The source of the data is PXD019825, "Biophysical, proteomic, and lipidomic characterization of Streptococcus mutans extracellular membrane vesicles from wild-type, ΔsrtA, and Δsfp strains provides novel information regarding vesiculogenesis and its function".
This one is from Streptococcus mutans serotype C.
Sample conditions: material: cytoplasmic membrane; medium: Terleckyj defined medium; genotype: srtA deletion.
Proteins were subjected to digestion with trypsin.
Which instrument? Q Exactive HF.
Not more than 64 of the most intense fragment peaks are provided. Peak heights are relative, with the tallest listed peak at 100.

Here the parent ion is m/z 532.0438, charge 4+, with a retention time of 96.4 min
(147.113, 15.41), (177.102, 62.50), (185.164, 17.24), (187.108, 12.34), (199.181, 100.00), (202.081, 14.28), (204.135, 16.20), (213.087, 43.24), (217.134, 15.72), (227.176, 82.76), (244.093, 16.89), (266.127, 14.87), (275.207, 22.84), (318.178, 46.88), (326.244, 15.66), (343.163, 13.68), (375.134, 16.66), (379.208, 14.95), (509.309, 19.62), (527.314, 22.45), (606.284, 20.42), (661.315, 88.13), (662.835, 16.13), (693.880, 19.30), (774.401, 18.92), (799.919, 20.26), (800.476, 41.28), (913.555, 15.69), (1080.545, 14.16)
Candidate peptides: {"ILVSNPDMDQVLHQLFKK": "90%"}
Mods: none | Formula: C96H157N25O27S | Calculated mass: 2124.1401 Da | Precursor mass error: +2.8 ppm | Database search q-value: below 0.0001 | Neutral mass: 2124.146 Da
Marked peaks:
  147.113 y1
  275.207 y2
  800.476 y6
  913.555 y7
  693.880 y11^2+
  799.919 y13^2+
  227.176 b2
  326.244 b3
  527.314 b5
  509.309 b5-H2O
  199.181 a2
  187.108 VS internal
  202.081 SN internal
  213.087 PD internal
  244.093 DQ internal
  343.163 DQV internal
  375.134 MDQ internal
  379.208 LHQ internal